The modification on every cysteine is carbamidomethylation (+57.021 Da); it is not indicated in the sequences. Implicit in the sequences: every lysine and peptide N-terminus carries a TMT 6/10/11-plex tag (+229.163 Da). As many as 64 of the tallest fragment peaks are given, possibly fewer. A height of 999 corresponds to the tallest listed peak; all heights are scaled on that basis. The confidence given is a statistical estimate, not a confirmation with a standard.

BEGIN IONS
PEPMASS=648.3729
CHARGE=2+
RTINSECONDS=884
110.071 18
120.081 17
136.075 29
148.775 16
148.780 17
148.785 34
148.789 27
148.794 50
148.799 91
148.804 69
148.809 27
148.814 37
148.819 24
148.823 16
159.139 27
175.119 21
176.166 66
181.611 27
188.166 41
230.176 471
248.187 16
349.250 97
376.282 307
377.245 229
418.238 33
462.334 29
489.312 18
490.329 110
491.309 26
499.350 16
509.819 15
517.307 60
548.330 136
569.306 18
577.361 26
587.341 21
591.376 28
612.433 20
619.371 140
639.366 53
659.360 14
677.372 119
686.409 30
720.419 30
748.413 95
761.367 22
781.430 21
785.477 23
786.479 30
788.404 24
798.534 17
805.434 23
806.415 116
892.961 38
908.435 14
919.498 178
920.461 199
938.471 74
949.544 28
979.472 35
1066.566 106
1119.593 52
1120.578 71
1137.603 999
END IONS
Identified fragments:
376.282 y1 +K
491.309 y2 +D
548.330 y3 +G
677.372 y4 +E
806.415 y5 +E
919.498 y6 +L
377.245 b1 +F
490.329 b2 +L
619.371 b3 +E
748.413 b4 +E
805.434 b5 +G
920.461 b6 +D
659.360 y4-18
788.404 y5-18
349.250 a1
462.334 a2
591.376 a3
720.419 a4
639.366 prec-18^2+
120.081 Imm-F
Candidate peptides:
* FLEEGDK (99%)
Modified residues: only the fixed ones
Monoisotopic mass: 1294.7175 Da
Mass error: +10.6 ppm
Explained intensity: 40%
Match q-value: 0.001
Source protein: Translation initiation factor IF-3 (infC, P0A709)
Protein positions: 117-123
Neutral mass: 1294.731 Da

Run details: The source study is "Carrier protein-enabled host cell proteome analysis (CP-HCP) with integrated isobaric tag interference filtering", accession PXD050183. Biological source: Escherichia coli. Sample conditions: strain: DH5-alpha; material: cell lysate digest; medium: LB broth. For digestion, trypsin was used. Peptides were fragmented with HCD and the spectra were recorded on Orbitrap Fusion.